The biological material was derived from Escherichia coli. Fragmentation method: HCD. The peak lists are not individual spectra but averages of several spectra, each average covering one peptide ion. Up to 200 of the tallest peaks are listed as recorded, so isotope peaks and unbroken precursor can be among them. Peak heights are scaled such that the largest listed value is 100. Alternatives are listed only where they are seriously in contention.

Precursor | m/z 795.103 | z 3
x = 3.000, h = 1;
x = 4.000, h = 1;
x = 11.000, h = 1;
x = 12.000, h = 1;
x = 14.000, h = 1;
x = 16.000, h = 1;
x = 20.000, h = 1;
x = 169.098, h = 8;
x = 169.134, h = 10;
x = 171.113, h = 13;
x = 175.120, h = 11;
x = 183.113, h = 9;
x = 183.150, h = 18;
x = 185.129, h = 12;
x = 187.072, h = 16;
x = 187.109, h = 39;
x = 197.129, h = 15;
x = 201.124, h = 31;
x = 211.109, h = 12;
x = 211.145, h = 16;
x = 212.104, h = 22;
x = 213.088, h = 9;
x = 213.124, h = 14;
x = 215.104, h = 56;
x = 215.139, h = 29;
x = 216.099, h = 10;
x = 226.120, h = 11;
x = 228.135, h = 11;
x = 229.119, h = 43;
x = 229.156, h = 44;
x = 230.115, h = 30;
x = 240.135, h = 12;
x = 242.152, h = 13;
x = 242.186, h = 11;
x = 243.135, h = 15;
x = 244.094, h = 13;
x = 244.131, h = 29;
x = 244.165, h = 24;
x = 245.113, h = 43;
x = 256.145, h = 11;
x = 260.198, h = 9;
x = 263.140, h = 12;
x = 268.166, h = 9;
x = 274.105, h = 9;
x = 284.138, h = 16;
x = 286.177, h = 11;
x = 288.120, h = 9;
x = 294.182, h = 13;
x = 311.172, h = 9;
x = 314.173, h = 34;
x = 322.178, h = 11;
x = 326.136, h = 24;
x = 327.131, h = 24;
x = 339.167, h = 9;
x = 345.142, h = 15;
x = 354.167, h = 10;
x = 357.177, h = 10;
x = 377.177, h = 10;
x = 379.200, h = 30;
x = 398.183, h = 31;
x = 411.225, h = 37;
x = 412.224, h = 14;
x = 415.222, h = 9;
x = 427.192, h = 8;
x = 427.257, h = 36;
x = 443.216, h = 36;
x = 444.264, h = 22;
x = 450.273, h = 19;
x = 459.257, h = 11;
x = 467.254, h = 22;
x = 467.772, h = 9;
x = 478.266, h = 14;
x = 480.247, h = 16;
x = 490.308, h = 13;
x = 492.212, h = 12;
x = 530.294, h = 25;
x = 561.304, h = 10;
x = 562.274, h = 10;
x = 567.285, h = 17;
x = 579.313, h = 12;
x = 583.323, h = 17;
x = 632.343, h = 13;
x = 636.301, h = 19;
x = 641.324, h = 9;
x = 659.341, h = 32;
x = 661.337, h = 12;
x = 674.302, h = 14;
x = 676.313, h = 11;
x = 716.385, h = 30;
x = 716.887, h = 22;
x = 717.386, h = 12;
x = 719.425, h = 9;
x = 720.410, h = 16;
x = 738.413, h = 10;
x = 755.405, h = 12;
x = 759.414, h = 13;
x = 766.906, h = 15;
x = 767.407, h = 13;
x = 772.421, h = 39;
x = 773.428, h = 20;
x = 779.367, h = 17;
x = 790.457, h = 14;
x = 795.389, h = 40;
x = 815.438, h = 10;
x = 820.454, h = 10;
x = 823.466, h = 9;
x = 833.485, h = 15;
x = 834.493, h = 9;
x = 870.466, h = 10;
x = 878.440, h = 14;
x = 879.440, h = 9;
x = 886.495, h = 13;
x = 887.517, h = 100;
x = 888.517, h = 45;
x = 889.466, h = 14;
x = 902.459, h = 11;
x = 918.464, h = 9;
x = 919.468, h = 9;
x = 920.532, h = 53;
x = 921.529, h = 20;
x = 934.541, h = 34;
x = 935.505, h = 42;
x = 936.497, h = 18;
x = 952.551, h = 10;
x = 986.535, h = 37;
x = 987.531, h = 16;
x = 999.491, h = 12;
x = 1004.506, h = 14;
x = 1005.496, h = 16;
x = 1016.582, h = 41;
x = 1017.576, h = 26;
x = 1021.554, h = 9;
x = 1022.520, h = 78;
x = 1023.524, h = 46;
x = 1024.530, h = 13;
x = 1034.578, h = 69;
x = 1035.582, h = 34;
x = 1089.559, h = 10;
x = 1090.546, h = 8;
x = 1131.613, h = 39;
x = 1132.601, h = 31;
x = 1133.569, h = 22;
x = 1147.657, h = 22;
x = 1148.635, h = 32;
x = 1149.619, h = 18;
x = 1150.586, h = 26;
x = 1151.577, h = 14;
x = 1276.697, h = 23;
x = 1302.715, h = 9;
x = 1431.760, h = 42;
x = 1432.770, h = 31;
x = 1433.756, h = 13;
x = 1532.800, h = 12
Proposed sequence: QPIGVTAAITPWNFPAAMITRK (prob. 0.90)
PTMs: none | Monoisotopic mass: 2382.2882 Da | Share of listed intensity explained: 34% | Bonds covered: 9 of 21 | Taxon: Escherichia coli | Order not shown by the fragments: Q1-P2, I3-A8, P11-W12, A17-K22
Annotated peaks:
mz,ion
226.12,b2
240.14,internal PAA
244.13,internal TAA
268.17,internal PIG
286.18,internal AIT
322.18,b3-NH3
379.20,b4-NH3
398.18,internal PWN
444.26,y8 2+
478.27,b5-NH3
579.31,b6-NH3
659.34,y11-NH3 2+
716.39,y12 2+
716.89,y12 2+ 13C
717.39,y12 2+ 13C2
719.43,y6
720.41,b8-H2O
738.41,b8
766.91,y13 2+
767.41,y13 2+ 13C
790.46,y7
823.47,y14 2+
833.49,b9-H2O
834.49,b9-H2O 13C
887.52,y8
888.52,y8 13C
934.54,b10-H2O
935.51,b10-NH3
936.50,y17-NH3 2+
952.55,b10
1016.58,y9-H2O
1017.58,y9-H2O 13C
1034.58,y9
1035.58,y9 13C
1131.61,y10-NH3
1132.60,y10-NH3 13C
1148.64,y10
1431.76,y12
1432.77,y12 13C
1433.76,y12 13C2
1532.80,y13